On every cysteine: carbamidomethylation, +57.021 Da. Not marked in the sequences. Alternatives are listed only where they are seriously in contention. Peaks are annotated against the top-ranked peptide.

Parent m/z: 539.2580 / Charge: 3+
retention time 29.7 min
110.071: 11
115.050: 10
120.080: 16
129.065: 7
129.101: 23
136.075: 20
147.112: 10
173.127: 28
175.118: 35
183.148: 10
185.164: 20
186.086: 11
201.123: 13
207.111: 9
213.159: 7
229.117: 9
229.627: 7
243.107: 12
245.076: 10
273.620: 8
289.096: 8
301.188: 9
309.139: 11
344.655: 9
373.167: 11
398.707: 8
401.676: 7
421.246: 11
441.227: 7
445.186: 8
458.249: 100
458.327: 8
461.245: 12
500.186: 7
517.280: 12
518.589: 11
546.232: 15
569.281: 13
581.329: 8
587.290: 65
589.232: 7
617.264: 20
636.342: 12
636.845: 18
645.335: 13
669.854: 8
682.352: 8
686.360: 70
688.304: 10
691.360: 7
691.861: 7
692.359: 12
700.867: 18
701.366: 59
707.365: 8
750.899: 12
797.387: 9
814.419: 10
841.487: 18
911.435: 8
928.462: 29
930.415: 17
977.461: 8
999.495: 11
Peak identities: 175.118 y1, 458.249 y3, 229.627 y3^2+, 587.290 y4, 686.360 y5, 814.419 y6, 928.462 y8, 999.495 y9, 546.232 b5, 617.264 b6, 688.304 b7, 930.415 b10, 441.227 y3-NH3, 569.281 y4-H2O, 797.387 y6-NH3, 398.707 y6-H2O^2+, 911.435 y8-NH3, 115.050 int. GG, 129.065 int. AG, 186.086 int. GQ, 201.123 int. VE-CO, 229.117 int. VE, 243.107 int. GGQ, 289.096 int. CQ
Best hit: VSACQAAGGQVEPWR
Assignment confidence: high, 99%
Not ruled out: -
PTMs: only the fixed ones; Precursor error: -3.2 ppm; Explained intensity: 50%; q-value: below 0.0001; From protein: IgGFc-binding protein (FCGBP, Q9Y6R7); Species: Homo sapiens; Precursor neutral mass: 1614.752 Da; Cleavage: one end was not made by the enzyme; Stretches of unproven order: V1-Q5, P13-W14

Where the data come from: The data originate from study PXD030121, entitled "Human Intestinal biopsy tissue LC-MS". Source organism: Homo sapiens. The proteins were cleaved with trypsin. Fragmentation was carried out by HCD, with Orbitrap Exploris 480 as the instrument.